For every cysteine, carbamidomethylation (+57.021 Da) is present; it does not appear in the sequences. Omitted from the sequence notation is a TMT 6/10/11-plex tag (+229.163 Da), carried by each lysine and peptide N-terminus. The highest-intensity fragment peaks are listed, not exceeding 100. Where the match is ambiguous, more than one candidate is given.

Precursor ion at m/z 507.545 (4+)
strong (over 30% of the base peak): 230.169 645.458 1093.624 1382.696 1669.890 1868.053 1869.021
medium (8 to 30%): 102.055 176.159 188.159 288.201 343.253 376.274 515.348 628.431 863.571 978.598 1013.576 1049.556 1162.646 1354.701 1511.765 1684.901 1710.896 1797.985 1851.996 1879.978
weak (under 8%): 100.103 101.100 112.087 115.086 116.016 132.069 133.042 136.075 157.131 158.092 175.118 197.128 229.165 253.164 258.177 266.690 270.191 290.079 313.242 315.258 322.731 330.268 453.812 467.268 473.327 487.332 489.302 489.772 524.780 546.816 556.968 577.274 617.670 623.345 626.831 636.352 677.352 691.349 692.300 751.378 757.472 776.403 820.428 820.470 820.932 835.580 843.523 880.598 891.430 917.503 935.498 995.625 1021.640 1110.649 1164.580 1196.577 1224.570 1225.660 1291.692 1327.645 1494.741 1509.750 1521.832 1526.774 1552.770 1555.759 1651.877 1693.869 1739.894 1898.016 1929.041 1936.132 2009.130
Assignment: IYKDDCELRK (99%)
Modifications: only the fixed ones
Formula: C81[13C]12H154N19[15N]3O25S
Matched intensity: 47%
Backbone bonds with an ion: 8 of 9
Protein: Kazal-like domain-containing protein (NEMVEDRAFT_v1g113718, A7SCV7)
Position in protein: 176-185
Organism: Nematostella vectensis
Observed mass: 2026.151 Da
Residues whose order the peaks leave open: C6-E7
Annotated peaks: 376.27 [y1] | 266.69 [y2++] | 645.46 [y3] | 1049.56 [y6] | 1164.58 [y7] | 1521.83 [y8] | 1684.90 [y9] | 343.25 [b1] | 863.57 [b3] | 978.60 [b4] | 1093.62 [b5] | 1382.70 [b7] | 1651.88 [b9] | 515.35 [y2-NH3] | 258.18 [y2-NH3++] | 628.43 [y3-NH3] | 757.47 [y4-NH3] | 917.50 [y5-NH3] | 315.26 [a1] | 835.58 [a3] | 1354.70 [a7] | 636.35 [internal YKD] | 751.38 [internal YKDD] | 102.06 [immonium E] | 112.09 [immonium R-NH3] | 133.04 [immonium C(cam)] | 136.08 [immonium Y] | 230.17 [tag ion]

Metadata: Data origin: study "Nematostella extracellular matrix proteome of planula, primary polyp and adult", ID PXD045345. The sample originates from Nematostella vectensis. Sample details: material: decellularized mesoglea (extracellular matrix). The enzyme used for digestion was trypsin. Tandem mass spectra were obtained on Q Exactive.